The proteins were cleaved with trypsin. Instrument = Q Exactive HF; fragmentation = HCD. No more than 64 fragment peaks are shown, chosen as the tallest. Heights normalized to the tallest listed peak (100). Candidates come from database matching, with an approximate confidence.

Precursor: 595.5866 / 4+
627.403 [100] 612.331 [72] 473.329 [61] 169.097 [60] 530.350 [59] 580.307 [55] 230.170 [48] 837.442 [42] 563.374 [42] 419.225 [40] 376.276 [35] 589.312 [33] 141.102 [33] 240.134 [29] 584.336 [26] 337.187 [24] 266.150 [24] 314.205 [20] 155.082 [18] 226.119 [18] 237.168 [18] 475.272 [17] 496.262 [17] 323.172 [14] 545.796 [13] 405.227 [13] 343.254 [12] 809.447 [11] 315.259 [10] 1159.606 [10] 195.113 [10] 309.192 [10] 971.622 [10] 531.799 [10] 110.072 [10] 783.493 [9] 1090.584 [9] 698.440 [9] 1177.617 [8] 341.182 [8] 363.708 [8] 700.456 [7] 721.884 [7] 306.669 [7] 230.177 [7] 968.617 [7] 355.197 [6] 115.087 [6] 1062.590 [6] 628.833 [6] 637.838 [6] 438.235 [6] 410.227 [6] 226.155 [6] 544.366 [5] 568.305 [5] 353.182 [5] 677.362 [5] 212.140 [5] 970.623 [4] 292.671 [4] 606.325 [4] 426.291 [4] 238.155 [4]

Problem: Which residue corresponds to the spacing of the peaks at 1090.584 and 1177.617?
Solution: Here the gap is 87.033, a match for serine (S) with its residue mass of 87.032.

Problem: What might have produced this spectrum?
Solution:
* (tmt)-GSTHPQPGVSPPAAPAAPGPK(tmt) (99%)

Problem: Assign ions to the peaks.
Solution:
- y1, 376.28
- y2, 473.33
- y2 2+, 237.17
- y3, 530.35
- y4, 627.40
- y4 2+, 314.21
- y5, 698.44
- b3, 475.27
- b4, 612.33
- b4 2+, 306.67
- b5 2+, 355.20
- b6, 837.44
- b6 2+, 419.23
- b8 2+, 496.26
- b9, 1090.58
- b9 2+, 545.80
- b10, 1177.62
- b10 2+, 589.31
- b11 2+, 637.84
- b13 2+, 721.88
- b10-H2O, 1159.61
- b10-H2O 2+, 580.31
- b11-H2O 2+, 628.83
- b12-H2O 2+, 677.36
- a4, 584.34
- a6, 809.45
- a9, 1062.59
- internal PA-CO, 141.10
- internal PG, 155.08
- internal PA, 169.10
- internal PP, 195.11
- internal PQ, 226.12
- internal PAA, 240.13
- internal PPA, 266.15
- internal PQP, 323.17
- internal PPAA, 337.19
- internal PGVS, 341.18
- internal SPPA, 353.18
- internal PGVSP, 438.24
- immonium H, 110.07
- tag ion, 230.17

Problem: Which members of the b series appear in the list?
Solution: b3, b4, b5, b6, b8, b9, b10, b11 and b13.

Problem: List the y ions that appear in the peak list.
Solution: y1, y2, y3, y4 and y5.

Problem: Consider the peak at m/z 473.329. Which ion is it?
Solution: Identity of m/z 473.329: y2 - the last 2 residues (PK), charge 1+.